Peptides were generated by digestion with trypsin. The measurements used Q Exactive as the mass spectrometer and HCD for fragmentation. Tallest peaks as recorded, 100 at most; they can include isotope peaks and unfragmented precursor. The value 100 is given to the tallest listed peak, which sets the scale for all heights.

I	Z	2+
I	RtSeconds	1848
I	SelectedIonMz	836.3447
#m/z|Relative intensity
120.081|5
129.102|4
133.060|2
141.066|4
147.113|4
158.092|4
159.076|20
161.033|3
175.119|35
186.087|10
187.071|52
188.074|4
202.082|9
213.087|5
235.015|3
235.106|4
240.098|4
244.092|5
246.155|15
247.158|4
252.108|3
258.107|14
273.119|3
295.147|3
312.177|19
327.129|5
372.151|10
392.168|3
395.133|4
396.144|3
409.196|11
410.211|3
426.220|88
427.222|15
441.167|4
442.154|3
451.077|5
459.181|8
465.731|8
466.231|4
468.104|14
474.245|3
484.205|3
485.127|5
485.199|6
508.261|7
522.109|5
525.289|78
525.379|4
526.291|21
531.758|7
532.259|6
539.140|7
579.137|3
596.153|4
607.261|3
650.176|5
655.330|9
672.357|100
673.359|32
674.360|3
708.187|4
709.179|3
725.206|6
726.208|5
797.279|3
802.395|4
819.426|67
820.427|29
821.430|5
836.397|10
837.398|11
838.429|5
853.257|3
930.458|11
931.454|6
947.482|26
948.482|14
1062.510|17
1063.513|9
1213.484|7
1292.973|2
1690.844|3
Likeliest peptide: DAANSC[+47.9847]DQFFVNHR
Reliability: very likely, 90%
Close rivals: none
Modified residues: trioxidation on C6
Intensity explained: 83%
Backbone bonds with an ion: 12 of 13
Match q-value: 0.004
Order taken from the database: D1-A2
Fragment matches:
m/z 175.119: y1
m/z 312.177: y2
m/z 426.220: y3
m/z 525.289: y4
m/z 672.357: y5
m/z 819.426: y6
m/z 947.482: y7
m/z 474.245: y7 2+
m/z 1062.510: y8
m/z 531.758: y8 2+
m/z 607.261: y9 2+
m/z 187.071: b2
m/z 258.107: b3
m/z 372.151: b4
m/z 459.181: b5
m/z 725.206: b7
m/z 853.257: b8
m/z 158.092: y1-NH3
m/z 295.147: y2-NH3
m/z 409.196: y3-NH3
m/z 508.261: y4-NH3
m/z 655.330: y5-NH3
m/z 802.395: y6-NH3
m/z 930.458: y7-NH3
m/z 465.731: y7-NH3 2+
m/z 240.098: b3-H2O
m/z 442.154: b5-NH3
m/z 159.076: a2
m/z 186.087: int. AN
m/z 202.082: int. NS
m/z 244.092: int. DQ
m/z 252.108: int. NH
m/z 273.119: int. ANS
m/z 468.104: int. NSC[+47.9847]D
m/z 120.081: imm. F
m/z 188.074: b2 M+1
m/z 427.222: y3 M+1
m/z 466.231: y7-NH3 2+ M+1
m/z 526.291: y4 M+1
m/z 532.259: y8 2+ M+1
m/z 673.359: y5 M+1
m/z 674.360: y5 M+2
m/z 726.208: b7 M+1
m/z 820.427: y6 M+1
m/z 821.430: y6 M+2
m/z 931.454: y7-NH3 M+1
m/z 948.482: y7 M+1
m/z 1063.513: y8 M+1